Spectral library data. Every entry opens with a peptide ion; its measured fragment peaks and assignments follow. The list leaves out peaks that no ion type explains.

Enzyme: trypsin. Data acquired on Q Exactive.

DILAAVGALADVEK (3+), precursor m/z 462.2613
[157.134,312] [int(LA-CO)] [185.129,332] [int(LA)]
[201.124,999] [a2+] [229.119,270] [b2+]
[256.166,125] [int(LAA)] [258.145,124] [y2-H2O+]
[276.156,67] [y2+] [300.155,84] [int(LAD)]
[342.202,120] [b3+] [413.241,97] [b4+]
[490.250,117] [y4+] [561.287,446] [y5+]
[674.375,115] [y6+] [802.432,320] [y8+]
Certainty: almost certain, 99%

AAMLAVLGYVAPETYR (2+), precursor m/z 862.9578
[175.119,84] [y1+] [274.122,216] [b3+]
[316.171,69] [int(AML)] [387.208,201] [b4+]
[430.249,66] [a5+] [458.243,337] [b5+]
[557.313,271] [b6+] [665.326,272] [y5+]
[736.367,301] [y6+] [835.430,281] [y7+]
[998.504,147] [y8+] [1055.523,999] [y9+]
[1168.601,529] [y10+] [1267.675,222] [y11+]
[1338.705,212] [y12+]
Certainty: almost certain, 99%

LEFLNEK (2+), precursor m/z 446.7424
[215.139,999] [a2+] [243.134,506] [b2+]
[258.146,152] [y2-H2O+] [276.160,125] [y2+]
[373.172,324] [y3-NH3+] [375.205,97] [int(FLN)]
[390.200,369] [b3+] [503.285,184] [b4+]
[650.353,795] [y5+] [779.397,155] [y6+]
Certainty: almost certain, 98%

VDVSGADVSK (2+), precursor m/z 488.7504
[187.107,999] [a2+] [215.102,913] [b2+]
[216.098,298] [int(SGA)] [234.146,918] [y2+]
[331.124,146] [int(SGAD)] [333.216,475] [y3+]
[519.276,245] [y5+] [576.298,227] [y6+]
[663.331,943] [y7+] [762.398,636] [y8+]
[877.435,286] [y9+]
Certainty: almost certain, 99%